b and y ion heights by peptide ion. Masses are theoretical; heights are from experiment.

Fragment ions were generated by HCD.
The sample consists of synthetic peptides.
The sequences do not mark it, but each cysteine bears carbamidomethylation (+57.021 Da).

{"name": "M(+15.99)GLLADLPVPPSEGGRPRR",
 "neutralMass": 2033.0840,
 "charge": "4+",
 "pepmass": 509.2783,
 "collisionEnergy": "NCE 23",
 "mzs": [175.119, 205.064, 318.148, 370.204, 431.232, 435.578, 473.272, 506.276, 511.615, 535.294, 554.802, 572.988, 604.336, 617.296, 652.863, 730.380, 926.502],
 "intensities": [30, 30, 85, 338, 33, 235, 80, 109, 19, 46, 999, 80, 101, 145, 426, 222, 37],
 "annotation": ["y1", "b2", "b3", "y10+++", "b4", "y12+++", "y13+++", "y9++", "y14+++", "y15+++", "y10++", "y16+++", "y11++", "b6", "y12++", "b7", "b9"]}

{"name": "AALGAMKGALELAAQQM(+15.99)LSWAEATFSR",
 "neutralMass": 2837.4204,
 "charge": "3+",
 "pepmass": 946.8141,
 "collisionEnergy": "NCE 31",
 "mzs": [143.081, 175.119, 256.166, 262.151, 313.187, 384.224, 409.219, 507.276, 510.267, 515.265, 563.818, 581.304, 599.337, 634.855, 643.360, 698.884, 700.381, 710.347, 762.914, 771.418, 781.384, 836.431, 884.502, 967.463, 1013.545, 1029.529, 1054.495, 1126.629, 1167.579, 1197.666, 1268.703, 1314.615, 1396.762, 1442.673],
 "intensities": [82, 259, 79, 224, 101, 177, 317, 221, 384, 143, 232, 522, 177, 67, 84, 73, 101, 509, 112, 183, 967, 149, 203, 712, 537, 49, 999, 237, 447, 316, 240, 227, 91, 135],
 "annotation": ["b2", "y1", "b3", "y2", "b4", "b5", "y3", "b11++", "y4", "b6", "b12++", "y5", "b13++", "b14++", "b7", "b15++", "b8", "y6", "b16++", "b9", "y7", "b17++", "b10", "y8", "b11", "b20++", "y9", "b12", "y10", "b13", "b14", "y11", "b15", "y12"]}

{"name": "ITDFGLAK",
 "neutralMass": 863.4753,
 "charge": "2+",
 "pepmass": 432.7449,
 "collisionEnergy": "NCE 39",
 "mzs": [147.113, 215.139, 218.150, 330.166, 331.234, 388.255, 534.256, 535.324, 650.351, 751.398],
 "intensities": [513, 160, 999, 81, 227, 502, 134, 559, 277, 339],
 "annotation": ["y1", "b2", "y2", "b3", "y3", "y4", "b5", "y5", "y6", "y7"]}

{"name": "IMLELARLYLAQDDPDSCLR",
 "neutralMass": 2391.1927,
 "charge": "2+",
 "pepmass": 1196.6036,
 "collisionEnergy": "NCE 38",
 "mzs": [175.119, 245.132, 288.203, 358.216, 448.234, 487.258, 535.266, 600.343, 650.293, 747.345, 827.481, 862.372, 953.478, 1103.628, 1105.458, 1176.495, 1216.712, 1287.749, 1289.579, 1452.642, 1530.835, 1645.862, 1857.942],
 "intensities": [140, 134, 31, 42, 16, 82, 611, 16, 12, 999, 48, 102, 15, 14, 14, 30, 18, 15, 27, 14, 87, 151, 11],
 "annotation": ["y1", "b2", "y2", "b3", "y3", "b4", "y4", "b5", "y5", "y6", "b7", "y7", "y16++", "b9", "y9", "y10", "b10", "b11", "y11", "y12", "b13", "b14", "b16"]}

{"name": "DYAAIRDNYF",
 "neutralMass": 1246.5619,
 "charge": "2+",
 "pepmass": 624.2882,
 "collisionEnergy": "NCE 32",
 "mzs": [166.086, 279.098, 329.150, 350.135, 421.172, 460.217, 534.256, 541.749, 690.357, 714.321, 805.384, 827.405, 898.442, 919.427, 969.479, 1082.490, 1132.542],
 "intensities": [357, 850, 85, 474, 121, 4, 10, 11, 51, 271, 101, 430, 716, 411, 999, 118, 5],
 "annotation": ["y1", "b2", "y2", "b3", "b4", "b8++", "b5", "b9++", "b6", "y5", "b7", "y6", "y7", "b8", "y8", "b9", "y9"]}